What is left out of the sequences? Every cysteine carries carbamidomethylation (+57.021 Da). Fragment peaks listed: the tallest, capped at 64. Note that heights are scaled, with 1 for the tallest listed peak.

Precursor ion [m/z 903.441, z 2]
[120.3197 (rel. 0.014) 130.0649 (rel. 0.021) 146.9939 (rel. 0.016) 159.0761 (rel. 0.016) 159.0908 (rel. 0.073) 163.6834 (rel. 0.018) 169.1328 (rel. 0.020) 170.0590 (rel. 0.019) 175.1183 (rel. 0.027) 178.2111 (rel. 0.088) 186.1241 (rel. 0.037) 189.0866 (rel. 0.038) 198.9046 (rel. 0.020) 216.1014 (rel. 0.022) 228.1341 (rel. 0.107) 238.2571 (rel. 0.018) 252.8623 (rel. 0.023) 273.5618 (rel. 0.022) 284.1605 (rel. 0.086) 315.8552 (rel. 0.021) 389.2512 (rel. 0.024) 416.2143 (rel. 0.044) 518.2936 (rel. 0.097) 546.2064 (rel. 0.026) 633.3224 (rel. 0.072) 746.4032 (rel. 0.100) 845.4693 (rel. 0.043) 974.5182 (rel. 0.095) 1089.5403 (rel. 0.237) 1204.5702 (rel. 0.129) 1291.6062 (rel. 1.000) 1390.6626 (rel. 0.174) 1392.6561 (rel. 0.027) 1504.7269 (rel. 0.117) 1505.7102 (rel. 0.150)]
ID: STINVSN(+0.98)DEVIDEITR
Chance of being right: 0.99
Modifications: deamidation on N7; Formula: C74H124N20O32; Monoisotopic mass: 1804.8691 Da; Bonds covered: 13 of 15; Precursor neutral mass: 1804.867 Da
Peaks accounted for: 1291.61: y11, 1089.54: y9, 1390.66: y12, 1204.57: y10, 1504.73: y13, 228.13: int. IN, 746.40: y6, 518.29: y4, 974.52: y8, 284.16: b3-18, 633.32: y5, 416.21: b4, 845.47: y7, 189.09: b2, 175.12: y1, 389.25: y3

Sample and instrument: Species listed for the study: Spodoptera frugiperda and Trichoplusia ni. Sample details: strain: High Five; material: cells; extract: tryptic peptides, high pH reversed-phase prefractionated; method: MaxQuant Andromeda peak list, HCD FTMS. Peptides were produced with trypsin as the protease. The peak lists were processed by MaxQuant, which moves fragments of known charge to their 1+ m/z.